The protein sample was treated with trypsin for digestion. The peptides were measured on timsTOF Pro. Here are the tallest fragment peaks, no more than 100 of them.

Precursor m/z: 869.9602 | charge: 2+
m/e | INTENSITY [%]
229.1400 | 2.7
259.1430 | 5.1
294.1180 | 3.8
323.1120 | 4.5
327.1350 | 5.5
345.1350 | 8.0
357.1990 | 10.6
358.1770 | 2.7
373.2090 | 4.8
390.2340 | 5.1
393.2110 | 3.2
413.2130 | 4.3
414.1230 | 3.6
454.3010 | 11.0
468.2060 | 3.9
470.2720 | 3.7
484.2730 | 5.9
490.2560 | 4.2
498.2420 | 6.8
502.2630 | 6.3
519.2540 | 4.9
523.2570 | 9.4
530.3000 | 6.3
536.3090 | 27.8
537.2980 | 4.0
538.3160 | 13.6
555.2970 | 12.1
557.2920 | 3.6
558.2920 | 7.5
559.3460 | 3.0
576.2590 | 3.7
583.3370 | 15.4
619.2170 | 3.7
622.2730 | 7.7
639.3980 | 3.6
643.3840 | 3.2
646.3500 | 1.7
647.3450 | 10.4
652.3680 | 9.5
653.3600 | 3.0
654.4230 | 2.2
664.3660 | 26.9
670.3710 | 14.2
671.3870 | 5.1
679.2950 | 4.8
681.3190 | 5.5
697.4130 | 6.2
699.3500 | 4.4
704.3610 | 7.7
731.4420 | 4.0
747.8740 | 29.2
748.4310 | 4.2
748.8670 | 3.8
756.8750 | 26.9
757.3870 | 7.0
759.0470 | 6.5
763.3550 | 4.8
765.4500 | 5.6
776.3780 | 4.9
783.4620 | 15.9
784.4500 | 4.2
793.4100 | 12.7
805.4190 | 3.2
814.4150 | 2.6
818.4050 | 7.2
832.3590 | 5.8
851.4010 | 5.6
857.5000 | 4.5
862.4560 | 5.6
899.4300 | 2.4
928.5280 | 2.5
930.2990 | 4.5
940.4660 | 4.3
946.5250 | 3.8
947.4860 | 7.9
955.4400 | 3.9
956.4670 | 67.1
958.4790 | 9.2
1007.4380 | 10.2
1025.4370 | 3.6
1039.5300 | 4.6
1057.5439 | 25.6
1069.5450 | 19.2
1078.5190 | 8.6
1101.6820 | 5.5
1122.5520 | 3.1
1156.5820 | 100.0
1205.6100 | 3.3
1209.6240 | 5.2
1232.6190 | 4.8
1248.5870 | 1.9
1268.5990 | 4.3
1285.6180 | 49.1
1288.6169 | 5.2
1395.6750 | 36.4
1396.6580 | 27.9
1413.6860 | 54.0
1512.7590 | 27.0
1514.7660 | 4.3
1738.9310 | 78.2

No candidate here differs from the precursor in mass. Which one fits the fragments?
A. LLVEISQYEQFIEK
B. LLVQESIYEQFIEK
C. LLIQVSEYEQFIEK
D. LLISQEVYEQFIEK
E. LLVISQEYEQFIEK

B, namely LLVQESIYEQFIEK.

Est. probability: 0.99
Annotated peaks: {"1156.5820": "y9", "1738.9310": "prec", "956.4670": "y7", "1413.6860": "y11", "1285.6180": "y10", "1395.6750": "y11-H2O", "747.8740": "y12-H2O^2", "1396.6580": "y11-NH3", "536.3090": "y4", "1512.7590": "y12", "664.3660": "y5", "756.8750": "y12^2", "1057.5439": "b9-H2O", "1069.5450": "y8", "783.4620": "b7", "583.3370": "b5", "670.3710": "b6", "793.4100": "y6", "454.3010": "b4", "647.3450": "y5-NH3", "652.3680": "b6-H2O", "765.4500": "b7-H2O", "776.3780": "y6-NH3", "1268.5990": "y10-NH3", "946.5250": "b8", "653.3600": "b6-NH3", "928.5280": "b8-H2O", "646.3500": "y5-H2O"}